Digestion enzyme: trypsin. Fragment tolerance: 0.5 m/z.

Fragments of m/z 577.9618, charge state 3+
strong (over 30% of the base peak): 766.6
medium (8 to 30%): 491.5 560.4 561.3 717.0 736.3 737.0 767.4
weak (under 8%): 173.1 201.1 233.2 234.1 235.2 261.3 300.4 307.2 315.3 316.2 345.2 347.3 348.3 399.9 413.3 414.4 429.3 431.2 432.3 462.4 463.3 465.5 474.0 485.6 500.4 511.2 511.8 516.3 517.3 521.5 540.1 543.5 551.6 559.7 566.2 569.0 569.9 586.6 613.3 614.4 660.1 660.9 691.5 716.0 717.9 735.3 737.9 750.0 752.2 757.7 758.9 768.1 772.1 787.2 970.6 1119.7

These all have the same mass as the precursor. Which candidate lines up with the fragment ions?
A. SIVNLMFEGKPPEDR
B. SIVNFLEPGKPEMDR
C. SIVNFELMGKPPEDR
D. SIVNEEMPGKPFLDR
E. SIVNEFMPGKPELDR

C. Matched b and y ions by option: 12 for A, 10 for B, 16 for C, 8 for D and 10 for E.

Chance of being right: 0.99
Peak labels:
- 516.3: y4
- 613.3: y5
- 307.2: y5++
- 465.5: y8++
- 586.6: y10++
- 660.1: y11++
- 717.0: y12++
- 766.6: y13++
- 201.1: b2
- 300.4: b3
- 414.4: b4
- 560.4: b10++
- 173.1: a2
- 517.3: y4 iso1
- 614.4: y5 iso1